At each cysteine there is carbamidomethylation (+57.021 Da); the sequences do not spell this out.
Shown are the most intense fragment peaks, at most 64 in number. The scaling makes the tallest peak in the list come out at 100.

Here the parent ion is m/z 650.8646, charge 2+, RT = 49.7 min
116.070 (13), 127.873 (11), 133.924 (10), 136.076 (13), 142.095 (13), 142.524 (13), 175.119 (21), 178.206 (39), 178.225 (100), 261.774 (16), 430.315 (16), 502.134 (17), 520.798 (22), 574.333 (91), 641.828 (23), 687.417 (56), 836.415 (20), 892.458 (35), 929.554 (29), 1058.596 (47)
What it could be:
  LEEK[GG]IGQLTR | 99%
Modifications: a diglycine remnant of ubiquitin on K4
Mass error: -0.0 ppm
Share of listed intensity explained: 44%
Cleavages seen: 5 of 9
From protein: Pre-mRNA-processing factor 6 (PRPF6, O94906)
Residues: 752-761
Organism: Homo sapiens
Residues whose order the peaks leave open: L1-E2, G6-T9
Marked peaks:
116.070 13 ?
127.873 11 ?
133.924 10 ?
136.076 13 ?
142.095 13 ?
142.524 13 ?
175.119 21 y1
178.206 39 ?
178.225 100 ?
261.774 16 ?
430.315 16 ?
502.134 17 ?
520.798 22 y8-H2O^2
574.333 91 y5
641.828 23 ?
687.417 56 y6
836.415 20 ?
892.458 35 ?
929.554 29 y7
1058.596 47 y8

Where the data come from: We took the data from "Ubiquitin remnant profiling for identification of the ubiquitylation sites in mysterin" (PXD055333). The origin of the sample is Homo sapiens. Sample conditions: strain: HEK293T; material: cells; genotype: mysterin wild type overexpression; extract: K-ε-GG ubiquitin remnant peptide enrichment. Digestion was done with trypsin. Recorded with HCD fragmentation (instrument: Orbitrap Fusion Lumos).